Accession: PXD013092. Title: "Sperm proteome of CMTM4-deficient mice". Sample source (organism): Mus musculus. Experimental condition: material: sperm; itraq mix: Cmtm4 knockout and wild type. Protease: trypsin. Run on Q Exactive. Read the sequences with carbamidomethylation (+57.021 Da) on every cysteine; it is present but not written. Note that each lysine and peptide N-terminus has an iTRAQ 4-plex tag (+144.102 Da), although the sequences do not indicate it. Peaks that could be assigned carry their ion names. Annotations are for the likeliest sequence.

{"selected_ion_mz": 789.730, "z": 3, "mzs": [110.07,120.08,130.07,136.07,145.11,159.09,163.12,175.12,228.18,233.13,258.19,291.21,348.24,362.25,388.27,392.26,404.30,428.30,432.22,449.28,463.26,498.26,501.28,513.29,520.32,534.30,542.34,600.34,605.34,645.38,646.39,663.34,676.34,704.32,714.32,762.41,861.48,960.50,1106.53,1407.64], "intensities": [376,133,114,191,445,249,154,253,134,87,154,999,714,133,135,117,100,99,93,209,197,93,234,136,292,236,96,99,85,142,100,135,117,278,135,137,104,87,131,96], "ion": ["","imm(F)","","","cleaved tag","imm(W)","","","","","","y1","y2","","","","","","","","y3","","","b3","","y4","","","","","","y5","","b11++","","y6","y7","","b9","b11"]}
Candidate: RPDFSSSGQWDVVVEADGK (99%)
Elemental formula: C98[13C]6H159N27[15N]2O34 | Theoretical neutral mass: 2366.1746 Da | Cleavages seen: 10 of 18 | Source protein: Flavin-containing monooxygenase (Gm4846, B2RWH8) | Protein's organism: Mus musculus | Stretches of unproven order: R1-D3, F4-Q9, W10-D11